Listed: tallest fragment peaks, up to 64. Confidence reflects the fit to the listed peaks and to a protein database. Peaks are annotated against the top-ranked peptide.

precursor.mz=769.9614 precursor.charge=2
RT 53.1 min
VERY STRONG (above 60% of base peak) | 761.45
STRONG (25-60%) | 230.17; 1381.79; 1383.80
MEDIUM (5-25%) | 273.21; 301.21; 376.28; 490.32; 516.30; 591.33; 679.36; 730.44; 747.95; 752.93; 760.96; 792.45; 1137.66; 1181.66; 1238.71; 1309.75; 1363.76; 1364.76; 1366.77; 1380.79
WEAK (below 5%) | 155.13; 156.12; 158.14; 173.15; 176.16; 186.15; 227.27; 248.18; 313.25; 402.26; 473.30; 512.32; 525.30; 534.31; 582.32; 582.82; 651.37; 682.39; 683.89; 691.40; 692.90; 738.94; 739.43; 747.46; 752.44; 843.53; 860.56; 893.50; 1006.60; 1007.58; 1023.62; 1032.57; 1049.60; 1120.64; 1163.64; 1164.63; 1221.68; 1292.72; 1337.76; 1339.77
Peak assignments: {"prec-NH3^2+": 761.45, "whole tag": 230.17, "y8": 1238.71, "b1": 301.21, "prec-H2O^2+": 760.96, "b4": 679.36, "a1": 273.21, "y1": 376.28, "b3": 516.30, "b5": 792.45, "y2": 490.32, "y4-NH3": 730.44, "y7": 1137.66, "b2": 402.26, "a4": 651.37, "b8^2+": 582.32, "y5": 860.56, "y6": 1023.62, "internal YITR": 534.31, "y8-NH3": 1221.68, "b7^2+": 525.30, "b7": 1049.60, "y7-NH3": 1120.64, "y6-NH3": 1006.60, "y6^2+": 512.32, "b6": 893.50, "y2-NH3": 473.30, "y5-NH3": 843.53, "b8": 1163.64, "b7-NH3": 1032.57}
Ranking:
#1 (tmt)-ATNYITRNK(tmt) [firm]
Mass error: +6.5 ppm; Matched intensity: 52%; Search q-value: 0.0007; Protein match: Pescadillo homolog (PES1, O00541); Residues: 14-22; Measured neutral mass: 1537.908 Da; Cleavage: one end was not made by the enzyme; Order taken from the database: none

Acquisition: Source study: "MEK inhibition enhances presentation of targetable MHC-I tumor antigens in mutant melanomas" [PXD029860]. The biological material was derived from Homo sapiens. The sample: strain: SK-MEL-28; material: melanoma cells. enzyme=trypsin. Tandem mass spectra were obtained on Orbitrap Exploris 480 by means of HCD fragmentation.